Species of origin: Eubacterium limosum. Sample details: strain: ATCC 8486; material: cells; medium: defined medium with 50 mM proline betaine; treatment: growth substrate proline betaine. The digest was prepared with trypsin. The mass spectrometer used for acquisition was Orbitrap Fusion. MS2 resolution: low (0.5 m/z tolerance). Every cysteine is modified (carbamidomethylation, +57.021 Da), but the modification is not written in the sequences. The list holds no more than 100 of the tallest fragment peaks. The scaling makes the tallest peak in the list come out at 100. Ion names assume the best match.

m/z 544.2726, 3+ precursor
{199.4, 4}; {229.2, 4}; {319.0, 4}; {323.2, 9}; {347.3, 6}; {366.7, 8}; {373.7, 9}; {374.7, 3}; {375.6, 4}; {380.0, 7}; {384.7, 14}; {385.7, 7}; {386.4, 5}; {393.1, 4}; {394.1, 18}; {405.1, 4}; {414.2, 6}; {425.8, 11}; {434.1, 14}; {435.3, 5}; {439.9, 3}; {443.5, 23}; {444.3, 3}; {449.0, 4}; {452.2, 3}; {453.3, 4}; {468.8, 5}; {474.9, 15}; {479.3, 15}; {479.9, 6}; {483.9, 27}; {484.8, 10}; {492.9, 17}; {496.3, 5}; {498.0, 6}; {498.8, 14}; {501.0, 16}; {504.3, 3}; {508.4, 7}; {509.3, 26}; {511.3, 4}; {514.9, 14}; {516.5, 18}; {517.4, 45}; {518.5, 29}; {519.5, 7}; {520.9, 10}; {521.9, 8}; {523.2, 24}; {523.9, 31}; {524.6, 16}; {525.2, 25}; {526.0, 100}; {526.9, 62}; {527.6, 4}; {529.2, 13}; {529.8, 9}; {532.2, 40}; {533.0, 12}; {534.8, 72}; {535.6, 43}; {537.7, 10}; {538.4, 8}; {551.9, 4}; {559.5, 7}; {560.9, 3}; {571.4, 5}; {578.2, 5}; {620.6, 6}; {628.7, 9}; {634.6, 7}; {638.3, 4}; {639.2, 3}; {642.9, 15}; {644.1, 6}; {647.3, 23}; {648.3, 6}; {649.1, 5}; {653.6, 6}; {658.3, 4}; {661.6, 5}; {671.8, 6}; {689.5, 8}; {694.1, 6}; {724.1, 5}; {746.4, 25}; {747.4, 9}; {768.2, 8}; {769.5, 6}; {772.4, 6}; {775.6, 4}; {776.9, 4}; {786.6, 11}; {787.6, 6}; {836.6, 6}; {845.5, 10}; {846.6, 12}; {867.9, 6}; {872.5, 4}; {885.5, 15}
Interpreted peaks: 532.2 = y5+ | 647.3 = y6+ +D | 746.4 = y7+ +V | 373.7 = y7++ | 845.5 = y8+ +V | 885.5 = b8+ | 443.5 = b8++ | 492.9 = b9++ +V | 642.9 = b12++ +DGQ | 384.7 = b7-H2O++ | 483.9 = b9-H2O++ | 648.3 = y6+ isotope | 747.4 = y7+ isotope
Best hit: VDKDNTIVVDGQGDR
P(correct): 0.99
Close rivals: -
Molecular formula: C66H111N21O27
Error: +0.1 ppm
Explained intensity: 19%
Backbone bonds with an ion: 5 of 14
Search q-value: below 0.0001
Measured neutral mass: 1629.796 Da